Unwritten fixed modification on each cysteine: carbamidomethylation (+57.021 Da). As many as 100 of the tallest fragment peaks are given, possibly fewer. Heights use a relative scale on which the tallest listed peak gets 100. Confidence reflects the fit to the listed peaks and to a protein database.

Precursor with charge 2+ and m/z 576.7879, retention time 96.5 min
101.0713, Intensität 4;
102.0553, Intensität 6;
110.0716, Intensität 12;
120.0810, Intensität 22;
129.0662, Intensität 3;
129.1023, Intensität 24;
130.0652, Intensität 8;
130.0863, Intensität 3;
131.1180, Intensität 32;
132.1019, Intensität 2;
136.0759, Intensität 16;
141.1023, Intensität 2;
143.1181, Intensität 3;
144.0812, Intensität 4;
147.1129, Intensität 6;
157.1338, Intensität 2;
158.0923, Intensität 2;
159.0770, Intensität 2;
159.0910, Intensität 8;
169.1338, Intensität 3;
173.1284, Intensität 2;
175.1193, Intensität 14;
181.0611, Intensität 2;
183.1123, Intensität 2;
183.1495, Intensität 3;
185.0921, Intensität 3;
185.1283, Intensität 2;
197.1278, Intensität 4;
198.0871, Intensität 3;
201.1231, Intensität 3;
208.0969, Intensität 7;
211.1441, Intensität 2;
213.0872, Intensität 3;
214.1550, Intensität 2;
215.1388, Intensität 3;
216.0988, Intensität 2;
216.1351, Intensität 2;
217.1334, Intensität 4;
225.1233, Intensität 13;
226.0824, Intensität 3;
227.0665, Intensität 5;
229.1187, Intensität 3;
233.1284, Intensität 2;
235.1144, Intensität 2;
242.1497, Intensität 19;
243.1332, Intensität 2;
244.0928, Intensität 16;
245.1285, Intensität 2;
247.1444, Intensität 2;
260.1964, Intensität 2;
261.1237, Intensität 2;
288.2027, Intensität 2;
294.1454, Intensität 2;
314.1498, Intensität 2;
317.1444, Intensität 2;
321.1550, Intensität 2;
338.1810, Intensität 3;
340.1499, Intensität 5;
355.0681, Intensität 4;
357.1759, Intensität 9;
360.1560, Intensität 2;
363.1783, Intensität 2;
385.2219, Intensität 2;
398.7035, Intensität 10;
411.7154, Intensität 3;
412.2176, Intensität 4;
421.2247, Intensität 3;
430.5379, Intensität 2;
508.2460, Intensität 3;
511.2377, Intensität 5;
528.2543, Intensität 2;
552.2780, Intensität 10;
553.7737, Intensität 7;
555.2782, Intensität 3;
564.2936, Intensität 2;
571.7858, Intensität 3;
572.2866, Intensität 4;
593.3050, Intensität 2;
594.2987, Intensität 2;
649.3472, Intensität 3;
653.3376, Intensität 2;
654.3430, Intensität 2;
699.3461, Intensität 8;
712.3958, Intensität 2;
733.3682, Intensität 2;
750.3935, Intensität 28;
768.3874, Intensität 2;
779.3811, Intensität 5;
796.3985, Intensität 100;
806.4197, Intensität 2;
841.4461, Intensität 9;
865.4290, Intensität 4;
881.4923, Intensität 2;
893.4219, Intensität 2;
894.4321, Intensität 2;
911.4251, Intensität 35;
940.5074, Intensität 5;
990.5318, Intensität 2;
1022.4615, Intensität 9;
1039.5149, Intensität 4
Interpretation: LQDPFS(fo)VYR
Probability correct: 90%
Modified residues: formylation on S6
Elemental formula: C53H77N13O16
Precursor mass error: +0.1 ppm
Protein: Succinate dehydrogenase [ubiquinone] iron-sulfur subunit, mitochondrial (Sdhb, Q9CQA3)
Protein positions: 236-244
Protein's organism: Mus musculus
Ions assigned: 101.0713 = imm. Q, 120.0810 = imm. F, 136.0759 = imm. Y, 158.0923 = y1-NH3, 175.1193 = y1, 185.0921 = DP-CO internal, 213.0872 = DP internal, 214.1550 = a2, 216.0988 = QD-CO internal, 217.1334 = PF-CO internal, 225.1233 = b2-NH3, 242.1497 = b2, 244.0928 = QD internal, 245.1285 = PF internal, 321.1550 = y2-NH3, 338.1810 = y2, 340.1499 = b3-NH3, 357.1759 = b3, 360.1560 = DPF internal, 398.7035 = y6++, 511.2377 = y8-H2O++, 552.2780 = y4, 699.3461 = y5, 796.3985 = y6, 893.4219 = y7-H2O, 894.4321 = y7-H2O 13C, 911.4251 = y7, 1022.4615 = y8-NH3

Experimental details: The specimen is from Mus musculus. Experimental condition: genotype: wild type; material: heart; extract: integral membrane fraction (carbonate-extracted); time: adult. Proteins were proteolysed with trypsin.